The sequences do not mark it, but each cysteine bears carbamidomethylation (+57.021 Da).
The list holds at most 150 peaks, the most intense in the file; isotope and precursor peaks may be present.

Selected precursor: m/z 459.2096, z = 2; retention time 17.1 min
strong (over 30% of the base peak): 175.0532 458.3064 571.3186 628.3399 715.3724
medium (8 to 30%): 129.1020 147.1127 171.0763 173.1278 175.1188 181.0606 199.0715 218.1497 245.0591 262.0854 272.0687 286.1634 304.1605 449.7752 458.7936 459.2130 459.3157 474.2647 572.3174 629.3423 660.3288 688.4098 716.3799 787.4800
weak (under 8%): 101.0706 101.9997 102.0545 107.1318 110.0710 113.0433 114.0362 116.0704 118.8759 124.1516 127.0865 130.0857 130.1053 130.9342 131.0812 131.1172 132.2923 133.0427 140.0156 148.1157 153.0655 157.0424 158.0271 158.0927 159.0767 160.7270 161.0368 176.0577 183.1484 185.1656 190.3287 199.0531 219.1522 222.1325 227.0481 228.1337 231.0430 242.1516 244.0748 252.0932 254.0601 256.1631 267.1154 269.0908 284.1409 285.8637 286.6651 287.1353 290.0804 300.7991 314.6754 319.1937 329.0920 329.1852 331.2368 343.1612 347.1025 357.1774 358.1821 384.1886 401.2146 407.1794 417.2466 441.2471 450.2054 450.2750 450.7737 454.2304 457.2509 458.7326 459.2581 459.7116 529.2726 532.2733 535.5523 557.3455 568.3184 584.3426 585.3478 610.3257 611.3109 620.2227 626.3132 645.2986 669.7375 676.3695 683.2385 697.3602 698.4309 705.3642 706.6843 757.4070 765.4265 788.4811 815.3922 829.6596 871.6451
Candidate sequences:
* (ac)-CSGPGLER (99%)
PTMs: acetylation on the N-terminus | Theoretical neutral mass: 916.4073 Da | Matched intensity: 47% | Bond coverage: 7 of 7 | Source protein: Filamin-A (FLNA, P21333) | Species: Homo sapiens | Measured neutral mass: 916.405 Da | Stretches of unproven order: none
Peak assignments: 628.3399 y6, 715.3724 y7, 175.0532 a1, 571.3186 y5, 286.1634 y5(2+), 629.3423 y6 13C, 474.2647 y4, 175.1188 y1, 262.0854 a2, 272.0687 b2-18, 716.3799 y7 13C, 459.2130 p(2+), 304.1605 y2, 572.3174 y5 13C, 417.2466 y3, 286.6651 y5(2+) 13C, 329.0920 b3-18, 290.0804 b2, 347.1025 b3, 102.0545 imm. E, 133.0427 imm. C(cam), 611.3109 y6-17, 459.7116 p(2+) 13C, 697.3602 y7-18, 450.2054 p-18(2+), 287.1353 y2-17, 314.6754 y6(2+), 158.0927 y1-17, 176.0577 a1 13C, 610.3257 y6-18

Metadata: Origin (species): Homo sapiens. Protease: trypsin. Fragmentation method: HCD.